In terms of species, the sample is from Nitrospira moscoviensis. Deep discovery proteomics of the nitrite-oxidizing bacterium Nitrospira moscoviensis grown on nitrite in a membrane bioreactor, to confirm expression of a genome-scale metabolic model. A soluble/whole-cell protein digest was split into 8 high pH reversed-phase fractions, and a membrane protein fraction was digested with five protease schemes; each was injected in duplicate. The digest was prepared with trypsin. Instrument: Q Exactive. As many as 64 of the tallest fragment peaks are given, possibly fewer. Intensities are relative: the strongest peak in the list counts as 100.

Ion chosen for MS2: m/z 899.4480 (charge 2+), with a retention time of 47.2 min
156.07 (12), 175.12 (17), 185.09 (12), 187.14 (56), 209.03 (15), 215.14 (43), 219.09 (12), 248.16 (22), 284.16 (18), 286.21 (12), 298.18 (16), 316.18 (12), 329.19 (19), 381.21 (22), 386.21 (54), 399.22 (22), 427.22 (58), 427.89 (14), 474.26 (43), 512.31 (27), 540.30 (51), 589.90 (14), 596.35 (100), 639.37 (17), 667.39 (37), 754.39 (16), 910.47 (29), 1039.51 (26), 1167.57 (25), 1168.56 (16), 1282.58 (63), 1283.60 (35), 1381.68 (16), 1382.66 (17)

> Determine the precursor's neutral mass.
1796.881 Da, calculated as (m/z − 1.00728) × 2.

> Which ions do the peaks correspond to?
y1 = 175.12, a2 = 187.14, b2 = 215.14, b3-18 = 298.18, b3 = 316.18, y3 = 329.19, y4 = 386.21, b4-18 = 399.22, y6 = 596.35, y7 = 667.39, y9 = 910.47, y10 = 1039.51, y11 = 1167.57, y12 = 1282.58, y13 = 1381.68

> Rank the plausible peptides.
TLTTVDQENEAPLGPGR
Est. probability: 99%
Could also be: none in contention